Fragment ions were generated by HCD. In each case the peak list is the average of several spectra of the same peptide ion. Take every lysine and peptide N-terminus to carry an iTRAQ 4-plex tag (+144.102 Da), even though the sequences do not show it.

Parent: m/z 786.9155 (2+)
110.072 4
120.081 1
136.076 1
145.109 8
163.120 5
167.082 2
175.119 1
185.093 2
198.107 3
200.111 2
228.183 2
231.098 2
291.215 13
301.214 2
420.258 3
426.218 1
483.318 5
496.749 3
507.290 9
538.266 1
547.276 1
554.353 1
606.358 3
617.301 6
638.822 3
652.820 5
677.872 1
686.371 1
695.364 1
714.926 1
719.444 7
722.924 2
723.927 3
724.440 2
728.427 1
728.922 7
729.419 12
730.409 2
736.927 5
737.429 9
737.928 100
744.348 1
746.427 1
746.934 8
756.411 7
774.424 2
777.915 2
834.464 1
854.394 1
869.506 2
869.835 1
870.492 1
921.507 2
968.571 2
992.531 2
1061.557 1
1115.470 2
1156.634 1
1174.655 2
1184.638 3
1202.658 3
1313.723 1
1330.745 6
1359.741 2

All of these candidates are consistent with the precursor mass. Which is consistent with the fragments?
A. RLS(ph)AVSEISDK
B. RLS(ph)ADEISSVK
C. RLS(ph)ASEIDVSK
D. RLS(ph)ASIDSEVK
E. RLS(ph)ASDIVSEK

Final answer: E, RLS(ph)ASDIVSEK.

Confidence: 98%
Fragment assignments:
* 291.22 = y1 +K
* 420.26 = y2 +E
* 507.29 = y3 +S
* 606.36 = y4 +V
* 719.44 = y5 +I
* 834.46 = y6 +D
* 921.51 = y7 +S
* 992.53 = y8 +A
* 301.21 = b1 +R
* 854.39 = b6
* 1061.56 = y9-H3PO4
* 1174.66 = y10-H3PO4
* 483.32 = b3-H3PO4
* 554.35 = b4-H3PO4
* 756.41 = b6-H3PO4
* 869.51 = b7-H3PO4
* 968.57 = b8-H3PO4
* 1184.64 = b10-H3PO4
* 737.93 = parent-H3PO4++
* 777.92 = parent-H2O++
* 145.11 = intact tag